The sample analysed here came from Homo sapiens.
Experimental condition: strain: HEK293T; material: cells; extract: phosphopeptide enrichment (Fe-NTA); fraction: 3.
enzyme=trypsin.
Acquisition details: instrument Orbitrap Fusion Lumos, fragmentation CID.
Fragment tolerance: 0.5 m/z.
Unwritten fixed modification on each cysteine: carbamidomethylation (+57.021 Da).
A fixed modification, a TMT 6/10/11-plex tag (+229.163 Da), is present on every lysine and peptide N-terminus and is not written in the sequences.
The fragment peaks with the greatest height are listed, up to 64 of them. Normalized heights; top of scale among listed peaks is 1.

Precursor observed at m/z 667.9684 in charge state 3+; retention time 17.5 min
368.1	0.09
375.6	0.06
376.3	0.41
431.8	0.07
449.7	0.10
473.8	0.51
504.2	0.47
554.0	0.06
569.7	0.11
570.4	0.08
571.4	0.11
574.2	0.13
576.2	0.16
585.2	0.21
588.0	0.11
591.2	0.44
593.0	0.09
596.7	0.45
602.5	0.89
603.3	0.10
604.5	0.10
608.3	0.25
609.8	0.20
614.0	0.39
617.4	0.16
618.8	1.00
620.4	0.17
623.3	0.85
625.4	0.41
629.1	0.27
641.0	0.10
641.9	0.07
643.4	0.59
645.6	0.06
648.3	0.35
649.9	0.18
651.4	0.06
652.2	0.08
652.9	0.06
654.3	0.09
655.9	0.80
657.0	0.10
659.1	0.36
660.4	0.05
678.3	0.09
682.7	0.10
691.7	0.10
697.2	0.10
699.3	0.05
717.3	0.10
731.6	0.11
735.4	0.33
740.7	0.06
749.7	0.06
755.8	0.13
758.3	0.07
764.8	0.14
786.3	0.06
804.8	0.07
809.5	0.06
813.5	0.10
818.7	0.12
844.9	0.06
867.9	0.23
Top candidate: SPPSTGS(ph)T(ph)YGSSQK
Reliability: 0.35
Other candidates: S(ph)PPSTGS(ph)TYGSSQK - 0.10; SPPST(ph)GS(ph)TYGSSQK - 0.05; SPPS(ph)TGS(ph)TYGSSQK - 0.05
The site of the modification is ambiguous.
Measured neutral mass: 2000.883 Da
Ion assignments (first sequence): {"504.2": "y2", "591.2": "y3", "376.3": "y1", "625.4": "b9-H2O²⁺", "614.0": "b10-H3PO4²⁺", "735.4": "y5", "585.2": "b9-H3PO4²⁺", "764.8": "b13-H3PO4²⁺", "717.3": "y5-H2O", "697.2": "y11-H3PO4²⁺ or b11-H2O²⁺", "678.3": "y4", "652.2": "y9²⁺", "804.8": "b13-H2O²⁺", "740.7": "b12-H2O²⁺", "749.7": "b12²⁺", "660.4": "y4-H2O", "699.3": "b5"}